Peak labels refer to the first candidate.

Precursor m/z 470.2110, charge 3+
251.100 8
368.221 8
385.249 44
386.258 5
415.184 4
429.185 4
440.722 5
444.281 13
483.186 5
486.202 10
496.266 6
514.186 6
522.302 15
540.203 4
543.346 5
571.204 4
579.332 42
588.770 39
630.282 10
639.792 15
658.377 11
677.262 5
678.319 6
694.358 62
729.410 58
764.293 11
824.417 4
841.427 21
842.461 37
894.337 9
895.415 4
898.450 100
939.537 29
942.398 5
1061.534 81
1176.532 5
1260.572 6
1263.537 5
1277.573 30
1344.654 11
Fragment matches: 385.25 y(3) +PLR, 579.33 y(5) +GH, 694.36 y(6) +D, 841.43 y(7) +F, 898.45 y(8) +G, 1176.53 y(10) +DY, 588.77 y(10)^2, 1277.57 y(11) +T, 368.22 y(3)-NH3, 440.72 y(8)-H2O^2, 1260.57 y(11)-NH3, 630.28 y(11)-H2O^2, 483.19 int(DYGF)
Plausible peptides:
#1 MTDYGFDGHPLR: 0.99
Share of listed intensity explained: 50% | Bond coverage: 7 of 11 | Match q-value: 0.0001 | Protein match: NADH:ubiquinone oxidoreductase 30kDa subunit domain-containing protein (PDIGIT_LOCUS3406, A0A9W4XRR6) | Position in protein: 206-217 | Protein's organism: Periconia digitata | Observed mass: 1407.611 Da | Cleavage: one end was not made by the enzyme

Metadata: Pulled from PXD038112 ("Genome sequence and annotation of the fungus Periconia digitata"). Source organism: Periconia digitata. Sample details: strain: Y3 (CNCM I-4278); material: mycelium. Proteolysis was carried out with trypsin. Note that the instrument was timsTOF Pro.